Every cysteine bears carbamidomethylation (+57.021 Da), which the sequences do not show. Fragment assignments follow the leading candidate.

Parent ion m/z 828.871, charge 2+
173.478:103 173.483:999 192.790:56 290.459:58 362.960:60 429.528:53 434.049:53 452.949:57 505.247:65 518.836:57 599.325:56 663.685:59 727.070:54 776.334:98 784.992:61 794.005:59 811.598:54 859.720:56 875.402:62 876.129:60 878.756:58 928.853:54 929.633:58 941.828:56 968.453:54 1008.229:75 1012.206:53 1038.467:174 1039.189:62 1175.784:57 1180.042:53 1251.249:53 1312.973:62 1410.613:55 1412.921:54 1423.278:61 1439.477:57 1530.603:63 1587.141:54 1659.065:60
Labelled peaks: 776.334 y7, 875.402 y8 +V, 1038.467 y9 +Y
Candidates:
1) ADFADVYVCAPSGER - 60%

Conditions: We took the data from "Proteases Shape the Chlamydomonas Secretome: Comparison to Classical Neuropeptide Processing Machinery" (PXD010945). The sample derives from Chlamydomonas reinhardtii. Experimental condition: material: soluble secretome of mating gametes; extract: SDS-PAGE gel slice, tryptic digest. The enzyme used for digestion was trypsin. The fragmentation method was HCD, and the measurements were made on Orbitrap Fusion.